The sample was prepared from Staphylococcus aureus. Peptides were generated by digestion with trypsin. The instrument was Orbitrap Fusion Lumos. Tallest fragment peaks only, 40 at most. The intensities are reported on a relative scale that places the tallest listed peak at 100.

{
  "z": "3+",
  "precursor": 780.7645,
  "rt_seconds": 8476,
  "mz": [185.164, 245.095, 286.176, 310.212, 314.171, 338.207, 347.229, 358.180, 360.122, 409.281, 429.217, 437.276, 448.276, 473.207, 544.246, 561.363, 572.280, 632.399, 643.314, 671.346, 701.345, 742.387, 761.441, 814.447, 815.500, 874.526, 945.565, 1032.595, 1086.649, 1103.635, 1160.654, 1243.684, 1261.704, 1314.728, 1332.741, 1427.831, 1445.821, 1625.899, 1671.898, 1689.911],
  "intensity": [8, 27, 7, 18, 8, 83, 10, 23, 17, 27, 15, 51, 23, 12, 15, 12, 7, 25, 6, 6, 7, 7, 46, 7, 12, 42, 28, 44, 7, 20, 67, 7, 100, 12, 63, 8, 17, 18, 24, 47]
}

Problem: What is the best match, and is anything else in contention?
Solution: (pyro)-QIIVVDPM(ox)LATGASAIEAITSLK (prob. 99%)

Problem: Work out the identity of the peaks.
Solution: int(PM(ox)) at 245.095; int(LAT) at 286.176; a3 at 310.212; int(VVD) at 314.171; b3 at 338.207; y3 at 347.229; int(PM(ox)L) at 358.180; int(DPM(ox)) at 360.122; a4 at 409.281; int(PM(ox)LA) at 429.217; b4 at 437.276; y4 at 448.276; int(DPM(ox)L) at 473.207; y5 at 561.363; y6 at 632.399; y7 at 761.441; y8 at 874.526; y9 at 945.565; y10 at 1032.595; y11 at 1103.635; y12 at 1160.654; y13-H2O at 1243.684; y13 at 1261.704; y14-H2O at 1314.728; y14 at 1332.741; y15 at 1445.821; y17-H2O at 1671.898; y17 at 1689.911

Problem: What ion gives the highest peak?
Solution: m/z 1261.704 is due to y13, that is, the last 13 residues (TGASAIEAITSLK), charge 1+.